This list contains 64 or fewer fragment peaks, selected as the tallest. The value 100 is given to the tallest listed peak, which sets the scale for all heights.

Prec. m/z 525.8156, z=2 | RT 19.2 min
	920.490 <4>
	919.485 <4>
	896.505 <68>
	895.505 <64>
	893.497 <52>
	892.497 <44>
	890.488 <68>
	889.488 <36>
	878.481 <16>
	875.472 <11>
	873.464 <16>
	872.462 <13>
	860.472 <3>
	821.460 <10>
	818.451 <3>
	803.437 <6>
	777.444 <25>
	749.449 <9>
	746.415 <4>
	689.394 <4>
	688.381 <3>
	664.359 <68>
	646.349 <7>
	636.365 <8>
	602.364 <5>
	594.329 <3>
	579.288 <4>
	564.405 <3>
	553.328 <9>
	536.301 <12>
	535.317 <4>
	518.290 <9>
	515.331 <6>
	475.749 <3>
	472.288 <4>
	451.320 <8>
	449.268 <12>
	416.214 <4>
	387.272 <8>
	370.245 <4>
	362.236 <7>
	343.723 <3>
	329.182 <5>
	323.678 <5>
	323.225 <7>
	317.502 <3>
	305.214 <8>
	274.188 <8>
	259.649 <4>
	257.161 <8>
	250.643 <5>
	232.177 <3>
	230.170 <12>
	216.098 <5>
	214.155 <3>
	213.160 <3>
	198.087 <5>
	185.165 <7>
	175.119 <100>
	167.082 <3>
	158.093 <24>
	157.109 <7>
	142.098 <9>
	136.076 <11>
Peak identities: 175.119 y(1) | 274.188 y(2) | 387.272 y(3) | 515.331 y(4) | 602.364 y(5) | 689.394 y(6) | 362.236 b(1) | 449.268 b(2) | 536.301 b(3) | 664.359 b(4) | 777.444 b(5) | 157.109 y(1)-H2O | 158.093 y(1)-NH3 | 257.161 y(2)-NH3 | 370.245 y(3)-NH3 | 518.290 b(3)-H2O | 646.349 b(4)-H2O | 636.365 a(4) | 749.449 a(5) | 329.182 internal-SQL | 416.214 internal-SSQL | 305.214 intact tag
Plausible peptides: {"(tmtpro)-GSSQLVR": 0.99}
Modifications: a TMTpro tag on the N-terminus | Calculated mass: 1049.6154 Da | Precursor mass error: +1.2 ppm | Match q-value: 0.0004 | Protein: Delta-1-pyrroline-5-carboxylate synthase (Aldh18a1, Q9Z110) | Protein positions: 559-565 | Neutral mass: 1049.617 Da | Stretches of unproven order: none

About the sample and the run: This sample is of Mus musculus origin. Sample details: run type: fraction series; material: leukemia cells from xenograft; health: CRLF2-rearranged Ph-like B-cell acute lymphoblastic leukemia; treatment: ruxolitinib in vivo; extract: TiO2 phosphopeptide enrichment; mixed channels: ruxolitinib 0, 3, 7, 28, 56 days in two xenograft models; fraction: 12. The proteins were cleaved with trypsin. The instrument in this experiment was Q Exactive HF; ions were fragmented by HCD.